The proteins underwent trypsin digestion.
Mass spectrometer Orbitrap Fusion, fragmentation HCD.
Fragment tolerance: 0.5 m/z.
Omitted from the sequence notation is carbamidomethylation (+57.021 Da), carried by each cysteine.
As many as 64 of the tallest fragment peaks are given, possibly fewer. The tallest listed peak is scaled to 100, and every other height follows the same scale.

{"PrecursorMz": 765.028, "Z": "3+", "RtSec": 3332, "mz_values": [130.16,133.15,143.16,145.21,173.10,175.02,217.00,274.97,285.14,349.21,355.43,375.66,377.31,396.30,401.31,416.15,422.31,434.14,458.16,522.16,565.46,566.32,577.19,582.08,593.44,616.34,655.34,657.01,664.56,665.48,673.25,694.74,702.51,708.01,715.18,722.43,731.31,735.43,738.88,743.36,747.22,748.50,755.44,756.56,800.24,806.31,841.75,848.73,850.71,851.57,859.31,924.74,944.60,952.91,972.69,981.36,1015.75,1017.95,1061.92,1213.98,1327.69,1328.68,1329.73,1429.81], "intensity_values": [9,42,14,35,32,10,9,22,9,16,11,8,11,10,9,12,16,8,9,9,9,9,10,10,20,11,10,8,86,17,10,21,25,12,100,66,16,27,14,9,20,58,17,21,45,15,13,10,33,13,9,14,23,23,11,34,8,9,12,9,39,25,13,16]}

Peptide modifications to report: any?
None to report.

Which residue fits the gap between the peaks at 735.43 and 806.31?
Observed difference: 70.88. Matching residue: alanine (A). Residue mass: 71.04.

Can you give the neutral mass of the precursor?
Using (m/z − 1.00728) × 3, the mass is 2292.062 Da.

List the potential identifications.
TACGGFTAVTPTGEHASWISSR
Confidence: near certain

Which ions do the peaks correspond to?
715.18 y13++ | 664.56 y12++ | 800.24 y15++ | 1327.69 y12 | 145.21 a2 | 981.36 y19++ | 850.71 y16++ | 173.10 b2 | 735.43 y6 | 1328.68 y12 isotope | 952.91 y18++ | 349.21 y3 | 806.31 y7 | 708.01 y20+++ | 175.02 y1 | 565.46 y10++

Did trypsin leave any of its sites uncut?
Missed sites: 0.